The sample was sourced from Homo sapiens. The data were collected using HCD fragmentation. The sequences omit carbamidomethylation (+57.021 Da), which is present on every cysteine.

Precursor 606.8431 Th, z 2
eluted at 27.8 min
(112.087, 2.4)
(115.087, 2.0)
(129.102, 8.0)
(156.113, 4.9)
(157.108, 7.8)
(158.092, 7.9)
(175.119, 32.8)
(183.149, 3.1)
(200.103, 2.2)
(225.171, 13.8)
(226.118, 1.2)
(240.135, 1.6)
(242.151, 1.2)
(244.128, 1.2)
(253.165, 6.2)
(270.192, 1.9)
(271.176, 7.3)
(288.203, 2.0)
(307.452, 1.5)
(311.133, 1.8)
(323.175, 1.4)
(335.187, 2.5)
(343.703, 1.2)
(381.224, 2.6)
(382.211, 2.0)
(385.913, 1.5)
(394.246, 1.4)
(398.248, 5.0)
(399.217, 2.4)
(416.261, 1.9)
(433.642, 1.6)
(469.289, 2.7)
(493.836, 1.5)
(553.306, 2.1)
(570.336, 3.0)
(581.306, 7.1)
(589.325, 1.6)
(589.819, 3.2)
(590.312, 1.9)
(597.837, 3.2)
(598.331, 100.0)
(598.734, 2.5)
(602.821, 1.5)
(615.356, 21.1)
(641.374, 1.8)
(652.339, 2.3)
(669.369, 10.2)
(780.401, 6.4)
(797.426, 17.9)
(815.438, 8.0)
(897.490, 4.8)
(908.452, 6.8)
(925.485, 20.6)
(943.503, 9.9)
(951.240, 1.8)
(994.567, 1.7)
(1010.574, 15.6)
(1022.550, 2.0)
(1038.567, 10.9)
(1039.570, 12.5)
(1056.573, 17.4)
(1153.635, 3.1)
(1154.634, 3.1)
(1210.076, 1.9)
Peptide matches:
  RLQQAEAQLR [99%]
Modified residues: none
Mass error: -1.5 ppm
Order taken from the database: Q4-A7
Identified fragments:
mz,ion
175.12,y_1
288.20,y_2
416.26,y_3
815.44,y_7
943.50,y_8
1056.57,y_9
270.19,b_2
398.25,b_3
797.43,b_7
399.22,b_7++
925.49,b_8
1038.57,b_9
157.11,y_1-H2O
158.09,y_1-NH3
271.18,y_2-NH3
469.29,y_4-H2O
669.37,y_6-H2O
335.19,y_6-H2O++
253.17,b_2-NH3
381.22,b_3-NH3
780.40,b_7-NH3
908.45,b_8-NH3
897.49,a_8
1010.57,a_9
597.84,prec-H2O++
598.33,prec-NH3++
200.10,int. QA
242.15,int. LQ
112.09,immonium R-NH3
1039.57,b_9 isotope